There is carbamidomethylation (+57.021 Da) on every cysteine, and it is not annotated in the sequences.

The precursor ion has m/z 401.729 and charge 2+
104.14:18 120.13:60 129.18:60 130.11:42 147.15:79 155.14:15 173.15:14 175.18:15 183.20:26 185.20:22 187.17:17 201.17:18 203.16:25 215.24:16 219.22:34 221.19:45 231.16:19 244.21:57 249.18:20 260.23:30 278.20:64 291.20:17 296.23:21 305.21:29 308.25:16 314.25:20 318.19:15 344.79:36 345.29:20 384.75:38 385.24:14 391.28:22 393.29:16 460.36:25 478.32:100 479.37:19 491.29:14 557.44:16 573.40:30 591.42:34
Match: NPLSIMK
Estimated confidence: very high
Explained intensity: 44% | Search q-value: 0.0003 | Species: Nitrosopumilus maritimus
Interpreted peaks:
104.14 18 immonium M
120.13 60 unassigned
129.18 60 y1-H2O
130.11 42 unassigned
147.15 79 y1
155.14 15 unassigned
173.15 14 unassigned
175.18 15 unassigned
183.20 26 unassigned
185.20 22 unassigned
187.17 17 unassigned
201.17 18 unassigned
203.16 25 unassigned
215.24 16 unassigned
219.22 34 unassigned
221.19 45 unassigned
231.16 19 unassigned
244.21 57 unassigned
249.18 20 unassigned
260.23 30 y2-H2O
278.20 64 y2
291.20 17 unassigned
296.23 21 y5++
305.21 29 unassigned
308.25 16 b3-NH3
314.25 20 unassigned
318.19 15 unassigned
344.79 36 y6++
345.29 20 unassigned
384.75 38 unassigned
385.24 14 unassigned
391.28 22 y3
393.29 16 unassigned
460.36 25 unassigned
478.32 100 y4
479.37 19 y4 isotope
491.29 14 unassigned
557.44 16 unassigned
573.40 30 y5-H2O
591.42 34 y5

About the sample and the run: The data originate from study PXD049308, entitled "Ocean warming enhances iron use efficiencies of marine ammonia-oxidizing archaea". Derived from Nitrosopumilus maritimus SCM1. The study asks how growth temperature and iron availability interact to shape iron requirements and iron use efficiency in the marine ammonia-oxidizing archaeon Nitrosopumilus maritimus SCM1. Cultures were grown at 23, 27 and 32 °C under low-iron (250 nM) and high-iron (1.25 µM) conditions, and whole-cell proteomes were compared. Mid-exponential cells; proteins extracted by modified bead-beating method, trypsin digested; LC-MS/MS on Dionex nanoLC coupled to Thermo Orbitrap Fusion. Sample conditions: strain: SCM1; material: whole cells; medium: trace metal clean medium with 1 mM ammonia. Enzyme used for proteolysis: trypsin. The peptides were measured on Orbitrap Fusion. Fragment masses are of low resolution, good to about 0.5 m/z.